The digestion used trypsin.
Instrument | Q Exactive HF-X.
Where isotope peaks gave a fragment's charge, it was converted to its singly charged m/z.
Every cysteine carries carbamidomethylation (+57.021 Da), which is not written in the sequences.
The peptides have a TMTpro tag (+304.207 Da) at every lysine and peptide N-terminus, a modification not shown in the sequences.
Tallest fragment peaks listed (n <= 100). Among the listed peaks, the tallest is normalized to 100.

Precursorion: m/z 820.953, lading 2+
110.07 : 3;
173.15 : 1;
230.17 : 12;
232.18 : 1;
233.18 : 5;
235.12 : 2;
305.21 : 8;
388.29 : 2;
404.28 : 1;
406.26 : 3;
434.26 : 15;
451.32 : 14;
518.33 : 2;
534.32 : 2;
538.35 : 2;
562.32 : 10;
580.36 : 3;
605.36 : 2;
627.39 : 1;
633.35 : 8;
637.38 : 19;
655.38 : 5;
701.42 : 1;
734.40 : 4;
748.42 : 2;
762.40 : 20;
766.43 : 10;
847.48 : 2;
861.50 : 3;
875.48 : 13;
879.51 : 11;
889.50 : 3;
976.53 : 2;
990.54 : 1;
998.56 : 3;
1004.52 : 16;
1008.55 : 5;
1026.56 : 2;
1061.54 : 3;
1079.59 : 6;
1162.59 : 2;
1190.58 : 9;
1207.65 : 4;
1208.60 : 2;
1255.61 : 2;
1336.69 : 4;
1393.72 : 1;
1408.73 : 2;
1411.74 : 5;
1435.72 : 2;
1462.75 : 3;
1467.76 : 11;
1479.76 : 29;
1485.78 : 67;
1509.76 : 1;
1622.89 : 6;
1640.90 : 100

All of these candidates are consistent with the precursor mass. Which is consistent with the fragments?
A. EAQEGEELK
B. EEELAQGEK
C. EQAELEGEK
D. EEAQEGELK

Option C. Ion types: b and y; matched: 8 for A, 8 for B, 16 for C and 6 for D.

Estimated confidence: 99%
What each peak is: 305.21 (cleaved tag); 406.26 (a1); 434.26 (b1); 451.32 (y1); 534.32 (a2); 562.32 (b2); 580.36 (y2); 605.36 (a3); 633.35 (b3); 637.38 (y3); 734.40 (a4); 748.42 (y4-H2O); 762.40 (b4); 766.43 (y4); 847.48 (a5); 861.50 (y5-H2O); 875.48 (b5); 879.51 (y5); 976.53 (a6); 990.54 (y6-H2O); 1004.52 (b6); 1008.55 (y6); 1061.54 (b7); 1079.59 (y7); 1162.59 (a8); 1190.58 (b8); 1207.65 (y8); 1640.90 (p)